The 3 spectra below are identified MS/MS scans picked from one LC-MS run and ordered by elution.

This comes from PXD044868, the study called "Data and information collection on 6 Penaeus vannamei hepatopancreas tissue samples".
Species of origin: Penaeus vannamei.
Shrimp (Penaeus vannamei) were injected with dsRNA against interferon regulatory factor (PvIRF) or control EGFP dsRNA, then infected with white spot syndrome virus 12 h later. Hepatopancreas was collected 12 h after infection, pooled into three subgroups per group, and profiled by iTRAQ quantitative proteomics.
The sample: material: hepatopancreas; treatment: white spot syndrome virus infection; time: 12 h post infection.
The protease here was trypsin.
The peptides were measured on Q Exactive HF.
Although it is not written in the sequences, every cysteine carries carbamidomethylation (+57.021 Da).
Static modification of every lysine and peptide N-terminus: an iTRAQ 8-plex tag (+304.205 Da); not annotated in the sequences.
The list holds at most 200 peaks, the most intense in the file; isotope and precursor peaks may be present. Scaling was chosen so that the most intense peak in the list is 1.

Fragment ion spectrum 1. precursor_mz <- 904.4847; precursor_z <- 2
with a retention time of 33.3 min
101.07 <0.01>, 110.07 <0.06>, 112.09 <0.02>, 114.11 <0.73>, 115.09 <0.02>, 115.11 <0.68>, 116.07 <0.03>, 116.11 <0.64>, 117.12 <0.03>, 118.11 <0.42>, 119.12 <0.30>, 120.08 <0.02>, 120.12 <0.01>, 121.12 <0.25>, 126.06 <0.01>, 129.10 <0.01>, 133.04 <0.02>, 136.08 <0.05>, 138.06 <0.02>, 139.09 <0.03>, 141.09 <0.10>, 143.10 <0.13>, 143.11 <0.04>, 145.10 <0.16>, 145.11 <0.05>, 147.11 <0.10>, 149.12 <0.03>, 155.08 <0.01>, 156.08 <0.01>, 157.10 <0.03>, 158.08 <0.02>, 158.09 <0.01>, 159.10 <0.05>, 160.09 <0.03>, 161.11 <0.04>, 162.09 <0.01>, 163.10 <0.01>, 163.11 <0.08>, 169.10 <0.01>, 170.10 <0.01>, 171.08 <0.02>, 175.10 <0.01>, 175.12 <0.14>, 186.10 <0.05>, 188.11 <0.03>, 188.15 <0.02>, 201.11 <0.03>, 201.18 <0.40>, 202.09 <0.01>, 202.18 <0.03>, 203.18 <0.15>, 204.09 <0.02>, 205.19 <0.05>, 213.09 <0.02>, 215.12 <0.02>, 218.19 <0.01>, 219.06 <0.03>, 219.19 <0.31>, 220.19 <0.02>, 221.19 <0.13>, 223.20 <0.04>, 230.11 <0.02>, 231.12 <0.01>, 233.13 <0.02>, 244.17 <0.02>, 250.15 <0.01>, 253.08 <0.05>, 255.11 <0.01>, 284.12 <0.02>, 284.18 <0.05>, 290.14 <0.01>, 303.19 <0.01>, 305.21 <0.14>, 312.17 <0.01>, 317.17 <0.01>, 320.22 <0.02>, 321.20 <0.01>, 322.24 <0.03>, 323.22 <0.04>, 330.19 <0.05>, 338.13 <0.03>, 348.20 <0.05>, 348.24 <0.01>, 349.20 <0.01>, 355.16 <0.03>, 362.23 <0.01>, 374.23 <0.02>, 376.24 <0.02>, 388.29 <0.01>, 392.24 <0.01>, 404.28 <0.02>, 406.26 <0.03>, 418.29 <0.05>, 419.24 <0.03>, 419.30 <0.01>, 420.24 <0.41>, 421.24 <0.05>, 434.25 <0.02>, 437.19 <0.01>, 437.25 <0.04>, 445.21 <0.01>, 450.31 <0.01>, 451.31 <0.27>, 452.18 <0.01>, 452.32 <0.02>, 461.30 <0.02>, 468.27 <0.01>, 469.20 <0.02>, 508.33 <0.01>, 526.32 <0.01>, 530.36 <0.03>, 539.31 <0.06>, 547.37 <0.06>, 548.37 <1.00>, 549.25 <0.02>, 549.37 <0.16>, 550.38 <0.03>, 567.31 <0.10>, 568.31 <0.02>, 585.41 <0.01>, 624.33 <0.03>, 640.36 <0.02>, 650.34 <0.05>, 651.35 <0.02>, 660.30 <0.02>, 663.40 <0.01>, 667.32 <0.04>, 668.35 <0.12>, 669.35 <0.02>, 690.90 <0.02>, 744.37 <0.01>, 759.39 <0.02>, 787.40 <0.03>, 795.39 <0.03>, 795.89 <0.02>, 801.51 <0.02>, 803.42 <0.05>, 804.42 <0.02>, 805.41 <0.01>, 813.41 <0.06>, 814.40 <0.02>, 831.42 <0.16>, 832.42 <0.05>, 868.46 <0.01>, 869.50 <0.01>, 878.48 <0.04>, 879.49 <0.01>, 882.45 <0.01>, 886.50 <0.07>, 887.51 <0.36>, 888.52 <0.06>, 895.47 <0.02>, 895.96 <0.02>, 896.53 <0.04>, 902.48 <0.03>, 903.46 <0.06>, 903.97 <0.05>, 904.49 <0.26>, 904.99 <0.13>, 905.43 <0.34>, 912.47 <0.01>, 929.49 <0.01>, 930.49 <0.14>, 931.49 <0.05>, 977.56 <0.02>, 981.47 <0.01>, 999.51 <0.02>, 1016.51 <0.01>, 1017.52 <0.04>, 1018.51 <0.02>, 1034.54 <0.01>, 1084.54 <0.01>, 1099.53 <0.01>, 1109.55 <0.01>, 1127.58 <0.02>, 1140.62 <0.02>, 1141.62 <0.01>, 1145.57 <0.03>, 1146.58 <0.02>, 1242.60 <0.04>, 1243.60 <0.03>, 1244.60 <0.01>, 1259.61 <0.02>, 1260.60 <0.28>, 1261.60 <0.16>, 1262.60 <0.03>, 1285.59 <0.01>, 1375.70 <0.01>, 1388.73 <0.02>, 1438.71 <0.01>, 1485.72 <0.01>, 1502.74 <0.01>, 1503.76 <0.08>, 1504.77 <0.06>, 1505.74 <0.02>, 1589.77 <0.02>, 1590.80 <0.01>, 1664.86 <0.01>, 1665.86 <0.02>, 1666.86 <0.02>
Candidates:
1. DFTYVSQDPK, probability 99%
Elemental formula: C68[13C]14H126N18[15N]2O25
Bonds covered: 9 of 9
Explained peaks: 451.31 is y1+; 548.37 is y2+; 663.40 is y3+; 878.48 is y5+; 977.56 is y6+; 1140.62 is y7+; 1388.73 is y9+; 420.24 is b1+; 567.31 is b2+; 668.35 is b3+; 831.42 is b4+; 930.49 is b5+; 1017.52 is b6+; 1145.57 is b7+; 1260.60 is b8+; 530.36 is y2-H2O+; 650.34 is b3-H2O+; 813.41 is b4-H2O+; 912.47 is b5-H2O+; 999.51 is b6-H2O+; 1127.58 is b7-H2O+; 1242.60 is b8-H2O+; 392.24 is a1+; 539.31 is a2+; 640.36 is a3+; 803.42 is a4+; 895.47 is prec-H2O++; 895.96 is prec-NH3++; 904.49 is prec++; 213.09 is internal DP; 101.07 is imm. Q; 136.08 is imm. Y; 114.11 is reporter ion; 115.11 is reporter ion; 116.11 is reporter ion; 117.12 is reporter ion; 118.11 is reporter ion; 119.12 is reporter ion; 120.12 is reporter ion; 121.12 is reporter ion; 421.24 is b1+ M+1; 452.32 is y1+ M+1; 549.37 is y2+ M+1; 568.31 is b2+ M+1; 651.35 is b3-H2O+ M+1; 669.35 is b3+ M+1; 804.42 is a4+ M+1; 832.42 is b4+ M+1; 879.49 is y5+ M+1; 904.99 is prec++ M+1; 931.49 is b5+ M+1; 1018.51 is b6+ M+1; 1141.62 is y7+ M+1; 1146.58 is b7+ M+1; 1243.60 is b8-H2O+ M+1; 1244.60 is b8-H2O+ M+2; 1261.60 is b8+ M+1; 1262.60 is b8+ M+2

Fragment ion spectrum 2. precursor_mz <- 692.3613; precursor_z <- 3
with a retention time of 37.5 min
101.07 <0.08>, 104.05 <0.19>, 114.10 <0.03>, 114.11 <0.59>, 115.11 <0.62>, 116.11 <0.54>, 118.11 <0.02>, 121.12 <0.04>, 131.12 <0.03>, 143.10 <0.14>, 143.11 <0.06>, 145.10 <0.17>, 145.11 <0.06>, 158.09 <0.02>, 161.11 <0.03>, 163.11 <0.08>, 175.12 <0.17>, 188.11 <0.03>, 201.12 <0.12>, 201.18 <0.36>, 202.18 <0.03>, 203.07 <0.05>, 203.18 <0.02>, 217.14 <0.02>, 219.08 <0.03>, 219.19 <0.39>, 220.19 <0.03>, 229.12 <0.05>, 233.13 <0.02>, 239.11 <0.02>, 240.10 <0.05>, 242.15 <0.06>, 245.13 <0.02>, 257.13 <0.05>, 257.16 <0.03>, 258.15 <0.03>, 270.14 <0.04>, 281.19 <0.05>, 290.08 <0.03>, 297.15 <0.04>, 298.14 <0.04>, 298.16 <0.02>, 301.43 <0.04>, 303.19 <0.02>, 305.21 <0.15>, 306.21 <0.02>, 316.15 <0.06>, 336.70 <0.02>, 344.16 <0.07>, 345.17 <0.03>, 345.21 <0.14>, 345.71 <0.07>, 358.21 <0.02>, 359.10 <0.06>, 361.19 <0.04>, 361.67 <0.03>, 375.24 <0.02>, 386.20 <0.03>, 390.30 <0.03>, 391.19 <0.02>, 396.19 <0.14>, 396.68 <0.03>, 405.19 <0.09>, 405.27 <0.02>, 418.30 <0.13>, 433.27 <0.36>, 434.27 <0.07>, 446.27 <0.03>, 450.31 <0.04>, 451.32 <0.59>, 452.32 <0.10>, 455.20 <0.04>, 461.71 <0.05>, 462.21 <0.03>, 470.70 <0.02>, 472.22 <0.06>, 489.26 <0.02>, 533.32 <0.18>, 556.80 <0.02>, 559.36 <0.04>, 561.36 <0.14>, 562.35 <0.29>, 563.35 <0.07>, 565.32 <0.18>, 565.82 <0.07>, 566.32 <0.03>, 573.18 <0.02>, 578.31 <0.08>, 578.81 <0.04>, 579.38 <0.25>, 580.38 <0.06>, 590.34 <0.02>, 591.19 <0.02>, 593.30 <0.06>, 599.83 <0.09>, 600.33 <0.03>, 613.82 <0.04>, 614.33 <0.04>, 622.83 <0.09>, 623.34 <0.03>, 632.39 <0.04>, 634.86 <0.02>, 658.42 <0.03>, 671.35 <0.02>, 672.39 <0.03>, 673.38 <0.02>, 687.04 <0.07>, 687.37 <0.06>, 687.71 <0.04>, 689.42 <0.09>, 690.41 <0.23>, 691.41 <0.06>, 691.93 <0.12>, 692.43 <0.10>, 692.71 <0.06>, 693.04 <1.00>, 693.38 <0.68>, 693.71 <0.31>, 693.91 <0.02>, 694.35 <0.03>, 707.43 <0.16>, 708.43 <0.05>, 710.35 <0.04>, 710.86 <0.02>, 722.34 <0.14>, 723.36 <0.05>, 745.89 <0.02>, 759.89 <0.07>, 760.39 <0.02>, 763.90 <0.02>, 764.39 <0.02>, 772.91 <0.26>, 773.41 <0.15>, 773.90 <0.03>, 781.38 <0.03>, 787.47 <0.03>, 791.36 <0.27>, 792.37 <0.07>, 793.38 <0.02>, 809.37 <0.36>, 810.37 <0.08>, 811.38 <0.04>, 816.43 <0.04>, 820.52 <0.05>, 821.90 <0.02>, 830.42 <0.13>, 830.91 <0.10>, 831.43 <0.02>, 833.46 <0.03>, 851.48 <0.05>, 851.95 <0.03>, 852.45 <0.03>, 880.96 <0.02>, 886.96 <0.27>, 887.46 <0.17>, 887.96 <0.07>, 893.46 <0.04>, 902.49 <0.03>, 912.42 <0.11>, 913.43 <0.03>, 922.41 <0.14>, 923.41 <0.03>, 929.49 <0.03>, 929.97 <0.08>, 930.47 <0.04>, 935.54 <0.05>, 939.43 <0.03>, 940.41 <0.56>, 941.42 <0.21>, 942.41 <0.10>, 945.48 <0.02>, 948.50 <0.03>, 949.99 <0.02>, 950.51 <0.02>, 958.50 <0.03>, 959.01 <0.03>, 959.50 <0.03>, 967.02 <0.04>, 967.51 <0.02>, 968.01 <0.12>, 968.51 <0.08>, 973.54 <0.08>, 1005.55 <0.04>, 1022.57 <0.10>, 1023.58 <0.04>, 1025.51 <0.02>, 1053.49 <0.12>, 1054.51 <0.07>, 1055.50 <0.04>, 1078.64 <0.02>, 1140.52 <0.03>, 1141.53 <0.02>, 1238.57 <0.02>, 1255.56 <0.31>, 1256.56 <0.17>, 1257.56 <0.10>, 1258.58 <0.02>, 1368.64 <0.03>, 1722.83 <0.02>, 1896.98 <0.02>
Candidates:
1. QCESMISDLQQK, probability 99%
Elemental formula: C72[13C]14H147N23[15N]2O29S2
Bonds covered: 11 of 11
Explained peaks: 451.32 is y1+; 579.38 is y2+; 707.43 is y3+; 820.52 is y4+; 935.54 is y5+; 1022.57 is y6+; 821.90 is y11++; 433.27 is b1+; 593.30 is b2+; 722.34 is b3+; 809.37 is b4+; 940.41 is b5+; 1053.49 is b6+; 1140.52 is b7+; 1255.56 is b8+; 1368.64 is b9+; 561.36 is y2-H2O+; 562.35 is y2-NH3+; 689.42 is y3-H2O+; 690.41 is y3-NH3+; 1005.55 is y6-NH3+; 791.36 is b4-H2O+; 922.41 is b5-H2O+; 405.27 is a1+; 694.35 is a3+; 781.38 is a4+; 912.42 is a5+; 201.12 is internal IS; 203.07 is internal SD; 217.14 is internal MI-CO; 219.08 is internal SM; 229.12 is internal DL; 242.15 is internal LQ; 245.13 is internal MI; 290.08 is internal CE; 298.14 is internal ISD-H2O; 316.15 is internal ISD; 101.07 is imm. Q; 104.05 is imm. M; 305.21 is tag ion; 114.10 is reporter ion; 114.11 is reporter ion; 115.11 is reporter ion; 116.11 is reporter ion; 118.11 is reporter ion; 121.12 is reporter ion; 306.21 is tag ion M+1; 434.27 is b1+ M+1; 452.32 is y1+ M+1; 563.35 is y2-NH3+ M+1; 580.38 is y2+ M+1; 691.41 is y3-NH3+ M+1; 708.43 is y3+ M+1; 792.37 is b4-H2O+ M+1; 793.38 is b4-H2O+ M+2; 810.37 is b4+ M+1; 811.38 is b4+ M+2; 913.43 is a5+ M+1; 923.41 is b5-H2O+ M+1; 941.42 is b5+ M+1; 1023.58 is y6+ M+1; 1054.51 is b6+ M+1; 1141.53 is b7+ M+1; 1256.56 is b8+ M+1; 1257.56 is b8+ M+2
Probably mixed in: IDVSNNRGEEVLATVR, charge 3, m/z 692.72; its peaks: 175.12 is y1+; 375.24 is y3+; 446.27 is y4+; 533.32 is b2+; 559.36 is y5+; 632.39 is b3+; 658.42 is y6+; 833.46 is b5+

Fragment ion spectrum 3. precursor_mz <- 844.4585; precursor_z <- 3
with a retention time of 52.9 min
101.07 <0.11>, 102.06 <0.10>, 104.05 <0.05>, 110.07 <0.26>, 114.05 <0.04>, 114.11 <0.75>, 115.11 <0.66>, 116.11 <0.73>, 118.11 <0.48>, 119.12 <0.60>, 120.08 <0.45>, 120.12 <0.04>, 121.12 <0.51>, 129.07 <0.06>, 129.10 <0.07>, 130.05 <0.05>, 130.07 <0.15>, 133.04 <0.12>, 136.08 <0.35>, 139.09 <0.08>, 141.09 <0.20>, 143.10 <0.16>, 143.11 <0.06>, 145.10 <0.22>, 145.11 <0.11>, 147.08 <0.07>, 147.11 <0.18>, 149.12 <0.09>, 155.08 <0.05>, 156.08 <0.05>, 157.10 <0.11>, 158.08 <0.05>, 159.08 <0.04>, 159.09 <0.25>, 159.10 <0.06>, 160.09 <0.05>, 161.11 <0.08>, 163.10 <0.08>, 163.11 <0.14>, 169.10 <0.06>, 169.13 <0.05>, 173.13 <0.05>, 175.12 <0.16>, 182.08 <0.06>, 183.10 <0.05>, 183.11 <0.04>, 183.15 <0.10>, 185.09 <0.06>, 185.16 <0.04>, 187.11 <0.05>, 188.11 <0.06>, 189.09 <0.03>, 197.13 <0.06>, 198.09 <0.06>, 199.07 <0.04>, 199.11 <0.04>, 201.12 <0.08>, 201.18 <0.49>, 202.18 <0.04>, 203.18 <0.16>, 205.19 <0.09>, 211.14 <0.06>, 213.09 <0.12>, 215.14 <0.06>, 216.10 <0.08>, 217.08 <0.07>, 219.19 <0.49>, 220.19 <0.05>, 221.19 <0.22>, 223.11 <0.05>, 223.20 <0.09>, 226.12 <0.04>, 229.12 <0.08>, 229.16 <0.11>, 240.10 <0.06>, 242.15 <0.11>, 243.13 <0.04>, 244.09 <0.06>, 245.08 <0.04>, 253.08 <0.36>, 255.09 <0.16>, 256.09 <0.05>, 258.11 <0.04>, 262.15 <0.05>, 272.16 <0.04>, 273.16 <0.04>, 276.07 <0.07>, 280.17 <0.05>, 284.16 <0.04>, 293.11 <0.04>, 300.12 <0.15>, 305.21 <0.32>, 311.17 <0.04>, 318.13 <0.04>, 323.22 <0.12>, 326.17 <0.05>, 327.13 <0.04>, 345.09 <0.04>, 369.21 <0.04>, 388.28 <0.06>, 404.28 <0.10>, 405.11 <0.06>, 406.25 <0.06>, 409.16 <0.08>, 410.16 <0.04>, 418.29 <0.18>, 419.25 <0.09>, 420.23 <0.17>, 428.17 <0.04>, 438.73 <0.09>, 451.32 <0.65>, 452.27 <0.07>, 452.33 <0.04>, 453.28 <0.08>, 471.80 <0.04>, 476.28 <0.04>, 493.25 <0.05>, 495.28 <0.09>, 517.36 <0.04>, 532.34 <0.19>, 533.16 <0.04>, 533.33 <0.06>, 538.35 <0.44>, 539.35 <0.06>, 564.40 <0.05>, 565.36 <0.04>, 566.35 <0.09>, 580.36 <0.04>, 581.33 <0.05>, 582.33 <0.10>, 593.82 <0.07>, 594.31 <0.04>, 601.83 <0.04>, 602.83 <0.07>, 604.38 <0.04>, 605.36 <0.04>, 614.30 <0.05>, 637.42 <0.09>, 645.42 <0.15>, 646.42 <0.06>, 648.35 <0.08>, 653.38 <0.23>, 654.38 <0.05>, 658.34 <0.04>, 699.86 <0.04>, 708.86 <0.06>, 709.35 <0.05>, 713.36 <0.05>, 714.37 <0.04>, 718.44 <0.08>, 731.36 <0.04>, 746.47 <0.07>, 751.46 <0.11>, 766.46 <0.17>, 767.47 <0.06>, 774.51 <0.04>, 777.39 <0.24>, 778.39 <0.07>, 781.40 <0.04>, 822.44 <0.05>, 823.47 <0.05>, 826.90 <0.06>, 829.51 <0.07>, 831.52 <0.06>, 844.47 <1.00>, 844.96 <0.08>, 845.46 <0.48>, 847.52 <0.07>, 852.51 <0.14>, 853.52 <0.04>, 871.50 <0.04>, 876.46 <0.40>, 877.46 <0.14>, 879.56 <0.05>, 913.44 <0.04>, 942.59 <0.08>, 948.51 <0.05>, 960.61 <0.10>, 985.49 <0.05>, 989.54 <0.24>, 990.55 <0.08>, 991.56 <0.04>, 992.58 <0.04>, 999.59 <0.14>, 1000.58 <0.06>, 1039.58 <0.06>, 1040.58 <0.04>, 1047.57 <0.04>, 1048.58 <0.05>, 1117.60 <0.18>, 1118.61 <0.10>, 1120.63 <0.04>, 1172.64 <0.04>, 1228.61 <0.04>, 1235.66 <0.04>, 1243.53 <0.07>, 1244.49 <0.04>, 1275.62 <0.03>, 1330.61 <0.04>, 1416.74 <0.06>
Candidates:
1. NIITTICDEQCILSDK, probability 90%
Elemental formula: C93[13C]14H183N27[15N]2O36S2
Bonds covered: 13 of 15
Explained peaks: 451.32 is y1+; 566.35 is y2+; 653.38 is y3+; 766.46 is y4+; 879.56 is y5+; 1039.58 is y6+; 532.34 is b2+; 645.42 is b3+; 746.47 is b4+; 847.52 is b5+; 960.61 is b6+; 1120.63 is b7+; 1235.66 is b8+; 829.51 is b5-H2O+; 942.59 is b6-H2O+; 101.07 is imm. Q; 102.06 is imm. E; 133.04 is imm. C(cam); 114.11 is reporter ion; 115.11 is reporter ion; 116.11 is reporter ion; 118.11 is reporter ion; 119.12 is reporter ion; 120.12 is reporter ion; 121.12 is reporter ion; 654.38 is y3+ M+1; 767.47 is y4+ M+1; 1040.58 is y6+ M+1
Probably mixed in: DLDEVLQSETVFTNVSK, charge 3, m/z 844.79; its peaks: 533.33 is b2+; 538.35 is y2+; 637.42 is y3+; 648.35 is b3+; 751.46 is y4+; 777.39 is b4+; 852.51 is y5+; 876.46 is b5+; 989.54 is b6+; 999.59 is y6+; 1117.60 is b7+